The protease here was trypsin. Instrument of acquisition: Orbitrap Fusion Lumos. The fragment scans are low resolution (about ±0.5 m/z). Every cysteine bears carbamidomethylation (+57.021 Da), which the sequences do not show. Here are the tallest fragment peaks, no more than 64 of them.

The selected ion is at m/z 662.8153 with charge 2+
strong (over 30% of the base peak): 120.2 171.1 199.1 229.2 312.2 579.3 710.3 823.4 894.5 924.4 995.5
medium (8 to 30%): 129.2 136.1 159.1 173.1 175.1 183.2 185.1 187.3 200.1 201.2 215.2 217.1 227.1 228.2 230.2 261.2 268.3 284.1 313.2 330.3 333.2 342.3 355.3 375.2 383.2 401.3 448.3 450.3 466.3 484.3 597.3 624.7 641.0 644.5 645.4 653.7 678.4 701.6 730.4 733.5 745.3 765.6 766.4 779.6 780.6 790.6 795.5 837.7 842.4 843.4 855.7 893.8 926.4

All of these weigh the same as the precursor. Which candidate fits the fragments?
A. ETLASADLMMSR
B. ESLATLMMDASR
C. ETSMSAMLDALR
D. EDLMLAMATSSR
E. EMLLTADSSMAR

Answer: B
Matching b and y ions: 2 for A, 12 for B, 1 for C, 3 for D and 3 for E.

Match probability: 99%
Fragment assignments:
mz,ion
175.1,y1
199.1,b2-H2O
217.1,b2
312.2,b3-H2O
330.3,b3
333.2,y3
383.2,b4-H2O
401.3,b4
448.3,y4
484.3,b5-H2O
579.3,y5
597.3,b6-H2O
653.7,p-H2O++
710.3,y6
823.4,y7
924.4,y8
995.5,y9